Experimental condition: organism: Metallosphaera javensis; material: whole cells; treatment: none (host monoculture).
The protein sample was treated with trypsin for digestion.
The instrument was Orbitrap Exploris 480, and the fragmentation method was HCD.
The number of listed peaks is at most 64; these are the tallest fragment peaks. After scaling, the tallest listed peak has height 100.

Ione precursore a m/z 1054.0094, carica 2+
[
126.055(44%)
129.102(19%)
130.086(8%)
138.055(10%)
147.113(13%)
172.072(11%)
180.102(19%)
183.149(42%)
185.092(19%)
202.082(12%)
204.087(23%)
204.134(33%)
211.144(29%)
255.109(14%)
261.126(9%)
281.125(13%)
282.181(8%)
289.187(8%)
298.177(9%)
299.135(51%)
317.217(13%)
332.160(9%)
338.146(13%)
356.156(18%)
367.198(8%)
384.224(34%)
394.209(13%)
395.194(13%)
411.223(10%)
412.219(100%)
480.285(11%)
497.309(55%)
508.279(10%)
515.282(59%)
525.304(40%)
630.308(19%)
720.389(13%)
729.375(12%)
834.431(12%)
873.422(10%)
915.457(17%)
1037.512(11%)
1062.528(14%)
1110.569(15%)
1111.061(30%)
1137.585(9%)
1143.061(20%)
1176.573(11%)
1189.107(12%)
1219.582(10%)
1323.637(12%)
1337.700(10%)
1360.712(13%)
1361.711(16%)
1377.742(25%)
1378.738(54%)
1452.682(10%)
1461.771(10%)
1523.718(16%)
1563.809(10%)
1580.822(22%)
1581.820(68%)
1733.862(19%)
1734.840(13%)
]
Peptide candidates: {"GNTTPIAEFNFWVDPEAAK": "99%"}
Theoretical neutral mass: 2106.0058 Da | Precursor error: -0.7 ppm | Share of listed intensity explained: 23% | Bond coverage: 13 of 18 | Neutral mass: 2106.004 Da
Marked peaks: 129.102 (y1-H2O+), 130.086 (y1-NH3+), 147.113 (y1+), 172.072 (b2+), 255.109 (b3-H2O+), 282.181 (PIA internal), 289.187 (y3+), 356.156 (b4-H2O+), 411.223 (PIAE internal), 515.282 (y5+), 630.308 (y6+), 729.375 (y7+), 915.457 (y8+), 1062.528 (y9+), 1176.573 (y10+), 1323.637 (y11+), 1452.682 (y12+), 1523.718 (y13+), 1733.862 (y15+)